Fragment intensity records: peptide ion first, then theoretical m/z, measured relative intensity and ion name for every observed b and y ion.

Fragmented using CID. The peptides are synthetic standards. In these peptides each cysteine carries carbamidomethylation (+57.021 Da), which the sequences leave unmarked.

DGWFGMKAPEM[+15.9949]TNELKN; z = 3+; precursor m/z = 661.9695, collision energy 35
[261.1557, 20] [y2] [359.1350, 180] [b3] [359.6901, 40] [y6²⁺] [374.2398, 20] [y3] [433.2078, 10] [y7²⁺] [503.2824, 20] [y4]
[506.2034, 90] [b4] [546.2555, 90] [y9²⁺] [560.2501, 20] [b10²⁺] [563.2249, 30] [b5] [581.7740, 40] [y10²⁺] [617.3253, 40] [y5]
[633.7678, 60] [b11²⁺] [645.8215, 60] [y11²⁺] [684.2916, 10] [b12²⁺] [694.2654, 30] [b6] [711.3418, 100] [y12²⁺] [718.3730, 30] [y6]
[739.8525, 679] [y13²⁺] [741.3130, 230] [b13²⁺] [805.8344, 110] [b14²⁺] [813.3867, 999] [y14²⁺] [822.3604, 20] [b7] [862.3763, 110] [b15²⁺]
[865.4084, 30] [y7] [893.3975, 40] [b8] [906.4264, 20] [y15²⁺] [926.4238, 180] [b16²⁺]

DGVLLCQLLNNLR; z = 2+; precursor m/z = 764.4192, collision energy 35
[272.1241, 130] [b3] [288.2030, 130] [y2] [385.2082, 160] [b4] [402.2459, 270] [y3] [498.2922, 200] [b5] [515.7767, 40] [y8²⁺]
[516.2889, 999] [y4] [572.3188, 40] [y9²⁺] [629.3729, 909] [y5] [658.3229, 120] [b6] [678.3950, 40] [y11²⁺] [706.9058, 20] [y12²⁺]
[742.4570, 240] [y6] [786.3815, 80] [b7] [870.5156, 230] [y7] [899.4655, 370] [b8] [1012.5496, 589] [b9] [1030.5463, 749] [y8]
[1126.5925, 180] [b10] [1143.6302, 320] [y9] [1240.6354, 140] [b11] [1256.7144, 100] [y10] [1353.7195, 160] [b12]

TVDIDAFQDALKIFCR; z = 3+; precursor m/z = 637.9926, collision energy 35
[201.1234, 40] [b2] [316.1503, 20] [b3] [429.2344, 10] [b4] [649.3397, 30] [y10²⁺] [684.8583, 30] [y11²⁺] [742.3718, 150] [y12²⁺]
[798.9138, 70] [y13²⁺] [856.4272, 999] [y14²⁺]

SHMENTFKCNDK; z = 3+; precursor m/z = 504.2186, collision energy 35
[225.0982, 320] [b2] [262.1397, 10] [y2] [332.6578, 30] [y5²⁺] [350.6396, 10] [b6²⁺] [356.1387, 60] [b3] [376.1827, 20] [y3]
[406.1920, 40] [y6²⁺] [456.7158, 30] [y7²⁺] [485.1813, 80] [b4] [513.7373, 90] [y8²⁺] [536.2133, 120] [y4] [568.2366, 10] [b9²⁺]
[578.2586, 150] [y9²⁺] [599.2242, 30] [b5] [625.2581, 20] [b10²⁺] [643.7788, 999] [y10²⁺] [664.3083, 120] [y5] [682.7715, 150] [b11²⁺]
[700.2719, 60] [b6] [712.3083, 10] [y11²⁺] [811.3767, 40] [y6] [847.3403, 40] [b7] [1026.4673, 20] [y8]

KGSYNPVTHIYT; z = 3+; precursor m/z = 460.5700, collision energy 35
[275.6346, 30] [b5²⁺] [283.1288, 20] [y2] [324.1610, 160] [b6²⁺] [373.6952, 200] [b7²⁺] [396.2129, 10] [y3] [415.7240, 140] [y7²⁺]
[424.2191, 30] [b8²⁺] [436.2191, 30] [b4] [492.7485, 20] [b9²⁺] [533.2719, 60] [y4] [549.2905, 130] [b10²⁺] [550.2620, 230] [b5]
[626.3038, 10] [y11²⁺] [630.8222, 999] [b11²⁺] [634.3195, 310] [y5] [647.3148, 10] [b6] [830.4407, 10] [y7]

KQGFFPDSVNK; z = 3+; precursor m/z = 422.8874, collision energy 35
[147.1128, 10] [y1] [157.5948, 80] [b3²⁺] [261.1557, 40] [y2] [304.6632, 190] [b5²⁺] [330.1716, 999] [y6²⁺] [353.1896, 60] [b6²⁺]
[360.2242, 30] [y3] [403.7058, 70] [y7²⁺] [410.7030, 100] [b7²⁺] [447.2562, 90] [y4] [454.2191, 20] [b8²⁺] [461.2507, 170] [b4]
[505.7507, 20] [y9²⁺] [562.2831, 110] [y5] [608.3191, 549] [b5] [659.3359, 360] [y6]

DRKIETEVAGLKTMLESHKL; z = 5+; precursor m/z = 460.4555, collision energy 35
[199.1315, 259] [y3²⁺] [205.1150, 111] [y5³⁺] [214.7905, 74] [b5³⁺] [242.6475, 740] [y4²⁺] [242.8097, 407] [y6³⁺] [248.4731, 74] [b6³⁺]
[257.1608, 74] [b4²⁺] [260.1969, 259] [y2] [272.1353, 74] [b2] [307.1689, 74] [y5²⁺] [320.1724, 37] [y8³⁺] [321.6821, 74] [b5²⁺]
[348.1891, 111] [b9³⁺] [362.8707, 74] [y9³⁺] [363.7109, 111] [y6²⁺] [372.2060, 74] [b6²⁺] [397.2558, 296] [y3] [400.2303, 185] [b3]
[419.5726, 148] [y11³⁺] [429.2311, 111] [y7²⁺] [436.7273, 259] [b7²⁺] [443.2516, 592] [y12³⁺] [447.5893, 185] [b12³⁺] [476.2744, 185] [y13³⁺]
[479.7549, 259] [y8²⁺] [481.2718, 370] [b13³⁺] [484.2878, 925] [y4] [486.2614, 999] [b8²⁺] [513.3143, 370] [b4] [519.2886, 629] [y14³⁺]
[521.7800, 333] [b9²⁺] [524.9520, 296] [b14³⁺] [550.2908, 296] [b10²⁺] [552.9711, 555] [y15³⁺] [562.6467, 444] [b15³⁺] [600.3445, 148] [y10²⁺]
[605.6609, 555] [b16³⁺] [606.8328, 666] [b11²⁺] [613.3304, 518] [y5] [628.8552, 555] [y11²⁺] [633.6801, 111] [y17³⁺] [634.6716, 74] [b17³⁺]
[642.3569, 148] [b5] [664.3738, 333] [y12²⁺] [670.8802, 555] [b12²⁺] [680.3578, 74] [b18³⁺] [713.9080, 185] [y13²⁺] [721.4041, 111] [b13²⁺]
[726.4145, 222] [y6] [728.4120, 111] [y19³⁺] [778.4293, 111] [y14²⁺] [786.9243, 296] [b14²⁺] [843.4664, 148] [b15²⁺] [872.4472, 37] [b7]
[958.5026, 37] [y8]

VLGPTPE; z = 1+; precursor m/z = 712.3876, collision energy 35
[245.1132, 529] [y2] [270.1812, 10] [b3] [346.1609, 50] [y3] [367.2340, 10] [b4] [443.2137, 250] [y4] [468.2816, 579] [b5]
[500.2351, 999] [y5] [565.3344, 50] [b6] [613.3192, 110] [y6]

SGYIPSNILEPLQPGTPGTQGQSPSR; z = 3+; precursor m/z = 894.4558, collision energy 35
[308.1241, 60] [b3] [359.2037, 20] [y3] [421.2082, 110] [b4] [430.7147, 10] [y8²⁺] [446.2358, 60] [y4] [507.7518, 140] [y10²⁺]
[518.2609, 20] [b5] [558.2756, 40] [y11²⁺] [574.2944, 20] [y5] [586.7864, 30] [y12²⁺] [605.2930, 30] [b6] [631.3158, 90] [y6]
[635.3127, 789] [y13²⁺] [699.3420, 120] [y14²⁺] [719.3359, 70] [b7] [755.8840, 30] [y15²⁺] [759.3744, 100] [y7] [804.4105, 999] [y16²⁺]
[832.4199, 190] [b8] [860.4221, 90] [y8] [868.9318, 320] [y17²⁺] [917.4435, 30] [y9] [925.4738, 170] [y18²⁺] [945.5040, 150] [b9]
[982.0158, 50] [y19²⁺] [1014.4963, 320] [y10] [1039.0372, 50] [y20²⁺] [1074.5466, 549] [b10] [1082.5532, 40] [y21²⁺] [1115.5439, 40] [y11]
[1131.0797, 250] [y22²⁺] [1171.5994, 40] [b11] [1172.5654, 20] [y12] [1187.6217, 20] [y23²⁺] [1269.6182, 190] [y13] [1284.6835, 60] [b12]
[1297.6641, 20] [y25²⁺] [1397.6768, 20] [y14] [1412.7421, 390] [b13] [1667.8639, 40] [b16]

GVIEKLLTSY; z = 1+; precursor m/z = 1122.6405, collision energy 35
[399.2238, 70] [b4] [483.2449, 10] [y4] [527.3188, 100] [b5] [596.3290, 20] [y5] [640.4028, 500] [b6] [724.4240, 110] [y6]
[753.4869, 849] [b7] [853.4666, 90] [y7] [854.5346, 859] [b8] [941.5666, 999] [b9] [966.5506, 50] [y8]

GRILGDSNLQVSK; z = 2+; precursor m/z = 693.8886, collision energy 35
[214.1299, 20] [b2] [234.1448, 210] [y2] [327.2139, 30] [b3] [333.2133, 180] [y3] [407.2143, 30] [b8²⁺] [440.2980, 120] [b4]
[445.7325, 20] [y8²⁺] [461.2718, 80] [y4] [463.7563, 150] [b9²⁺] [497.3195, 40] [b5] [527.7856, 60] [b10²⁺] [574.3559, 60] [y5]
[577.3198, 110] [b11²⁺] [612.3464, 999] [b6] [620.8359, 50] [b12²⁺] [665.3779, 30] [y12²⁺] [699.3784, 30] [b7] [775.4308, 709] [y7]
[813.4213, 300] [b8] [890.4578, 30] [y8] [926.5054, 360] [b9] [947.4792, 150] [y9] [1054.5640, 669] [b10] [1060.5634, 80] [y10]
[1153.6324, 649] [b11] [1173.6473, 90] [y11] [1240.6644, 200] [b12]

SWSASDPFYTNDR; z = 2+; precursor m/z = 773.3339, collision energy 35
[274.1186, 120] [b2] [290.1459, 10] [y2] [361.1506, 70] [b3] [404.1888, 50] [y3] [432.1878, 30] [b4] [456.7141, 40] [y7²⁺]
[505.2365, 300] [y4] [514.2276, 20] [y8²⁺] [519.2198, 40] [b5] [557.7437, 20] [y9²⁺] [634.2467, 300] [b6] [636.7782, 170] [y11²⁺]
[668.2998, 180] [y5] [729.8179, 40] [y12²⁺] [731.2995, 10] [b7] [815.3682, 30] [y6] [878.3679, 90] [b8] [912.4210, 999] [y7]
[1027.4480, 310] [y8] [1041.4313, 160] [b9] [1114.4800, 290] [y9] [1142.4789, 50] [b10] [1185.5171, 130] [y10] [1256.5219, 20] [b11]
[1272.5491, 320] [y11] [1371.5488, 20] [b12]

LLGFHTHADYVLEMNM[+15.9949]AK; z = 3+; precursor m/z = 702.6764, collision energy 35
[218.1499, 10] [y2] [227.1754, 20] [b2] [284.1969, 10] [b3] [365.1853, 30] [y3] [370.1593, 20] [y6²⁺] [403.7190, 30] [b7²⁺]
[426.7013, 100] [y7²⁺] [431.2653, 10] [b4] [439.2376, 20] [b8²⁺] [476.2355, 20] [y8²⁺] [479.2282, 110] [y4] [496.7511, 180] [b9²⁺]
[557.7672, 30] [y9²⁺] [568.3242, 40] [b5] [578.2827, 420] [b10²⁺] [610.2687, 330] [y5] [615.2807, 60] [y10²⁺] [627.8170, 999] [b11²⁺]
[650.7993, 30] [y11²⁺] [669.3719, 20] [b6] [684.3589, 579] [b12²⁺] [739.3113, 470] [y6] [748.8802, 480] [b13²⁺] [769.8525, 20] [y13²⁺]
[806.4308, 20] [b7] [814.4005, 110] [b14²⁺] [838.3820, 20] [y14²⁺] [852.3954, 500] [y7] [871.4219, 30] [b15²⁺] [877.4679, 20] [b8]
[911.9162, 20] [y15²⁺] [940.4269, 260] [y16²⁺] [944.9396, 60] [b16²⁺] [951.4638, 90] [y8] [980.4583, 90] [b17²⁺] [992.4948, 30] [b9]
[996.9689, 50] [y17²⁺] [1114.5271, 30] [y9] [1155.5582, 30] [b10] [1254.6266, 60] [b11]

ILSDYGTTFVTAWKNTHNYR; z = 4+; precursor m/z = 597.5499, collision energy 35
[227.1754, 400] [b2] [580.2935, 200] [y14³⁺] [589.2841, 200] [y4] [645.8206, 300] [y10²⁺] [653.6551, 599] [y16³⁺] [691.9974, 300] [y17³⁺]
[695.3547, 200] [y11²⁺] [758.7028, 999] [y19³⁺] [819.4128, 200] [y13²⁺] [898.4474, 300] [y15²⁺] [979.9790, 300] [y16²⁺]